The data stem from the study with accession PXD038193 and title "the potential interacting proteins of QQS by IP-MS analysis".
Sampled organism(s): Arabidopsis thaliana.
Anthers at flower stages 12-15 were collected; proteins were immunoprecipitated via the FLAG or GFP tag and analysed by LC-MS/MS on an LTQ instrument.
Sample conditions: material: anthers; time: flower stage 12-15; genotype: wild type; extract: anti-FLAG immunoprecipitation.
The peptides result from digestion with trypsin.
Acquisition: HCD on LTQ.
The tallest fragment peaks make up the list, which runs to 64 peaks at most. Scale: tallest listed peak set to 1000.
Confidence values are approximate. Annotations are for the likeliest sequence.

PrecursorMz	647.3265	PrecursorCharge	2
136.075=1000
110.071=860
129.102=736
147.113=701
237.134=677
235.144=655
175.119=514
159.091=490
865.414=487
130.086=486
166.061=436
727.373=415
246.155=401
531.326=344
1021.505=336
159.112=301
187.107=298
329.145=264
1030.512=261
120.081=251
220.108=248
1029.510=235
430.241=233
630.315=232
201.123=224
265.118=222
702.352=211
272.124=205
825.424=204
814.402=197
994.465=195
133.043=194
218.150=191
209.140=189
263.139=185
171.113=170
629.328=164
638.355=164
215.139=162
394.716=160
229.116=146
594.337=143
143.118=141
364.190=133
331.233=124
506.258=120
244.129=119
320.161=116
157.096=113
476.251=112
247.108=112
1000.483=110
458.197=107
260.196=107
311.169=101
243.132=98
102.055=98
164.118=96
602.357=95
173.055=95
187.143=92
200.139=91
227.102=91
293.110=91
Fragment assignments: 129.102 is y1-H2O; 130.086 is y1-NH3; 133.043 is immonium C(cam); 147.113 is y1; 159.112 is a2; 187.107 is b2; 506.258 is y5; 994.465 is y9
Proposed peptide: SVISC[+57.0215]LQSQSGK [90%]
Chemical formula: C52H92N16O20S; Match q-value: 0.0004; Measured neutral mass: 1292.638 Da